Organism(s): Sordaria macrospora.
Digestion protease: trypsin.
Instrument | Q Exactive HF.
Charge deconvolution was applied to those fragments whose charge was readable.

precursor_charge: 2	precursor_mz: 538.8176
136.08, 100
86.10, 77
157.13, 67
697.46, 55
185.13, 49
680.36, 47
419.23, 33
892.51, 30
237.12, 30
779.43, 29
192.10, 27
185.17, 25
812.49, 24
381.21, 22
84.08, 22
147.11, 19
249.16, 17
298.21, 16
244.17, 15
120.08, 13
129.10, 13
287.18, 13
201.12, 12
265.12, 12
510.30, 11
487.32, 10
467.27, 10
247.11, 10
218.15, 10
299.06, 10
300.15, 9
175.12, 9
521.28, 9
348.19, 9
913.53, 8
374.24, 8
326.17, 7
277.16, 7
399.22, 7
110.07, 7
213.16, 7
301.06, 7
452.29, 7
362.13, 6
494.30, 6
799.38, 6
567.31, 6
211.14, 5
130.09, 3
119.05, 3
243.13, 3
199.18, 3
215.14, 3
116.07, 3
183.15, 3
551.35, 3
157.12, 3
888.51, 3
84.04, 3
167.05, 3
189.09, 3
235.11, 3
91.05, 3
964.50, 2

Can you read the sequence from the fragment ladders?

Converting the precursor at m/z 538.8176 (2+) to neutral mass gives 1075.621 Da.

Starting from water plus a proton (19.018), the y series reads from the C-terminus:
y1 147.11: +128.09 = K
y2 218.15: +71.04 = A
y3 381.21: +163.06 = Y
y4 494.30: +113.09 = L/I
y ion 680.36: +186.06 = a gap that may be W, or A + D, or E + G (this step gives no order)
y ion 779.43: +99.07 = V
y ion 892.51: +113.08 = L/I
Beyond the last y ion, up to the whole peptide (MH+): 184.12 = a gap that may be A + L/I (this step gives no order)

In the b series, reading runs from the N-terminus and begins at a proton (1.007):
b2 185.13: +184.12 = a gap that may be A + L/I (this step gives no order)
b3 298.21: +113.08 = L/I

These steps get as far as {184.12}LV{186.06}LYAK, leaving the gaps open. Any L could be I.

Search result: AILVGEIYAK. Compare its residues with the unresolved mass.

184.12 = AI (calculated 184.121)
186.06 = GE (calculated 186.064)
Its calculated mass is 1075.628 Da, and the precursor gives 1075.621.

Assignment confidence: 90%
Peak annotations:
84.04  immonium E-H2O
84.08  immonium K-NH3
86.10  immonium L/I
129.10  y1-H2O
130.09  y1-NH3
136.08  immonium Y
147.11  y1
157.13  a2
185.13  b2
185.17  internal LV-CO
201.12  y2-NH3
213.16  internal LV
215.14  internal EI-CO
218.15  y2
235.11  internal YA
243.13  internal EI
249.16  internal IY-CO
277.16  internal IY
298.21  b3
300.15  internal GEI
348.19  internal IYA
381.21  y3
399.22  internal LVGE
494.30  y4
680.36  y6
779.43  y7
892.51  y8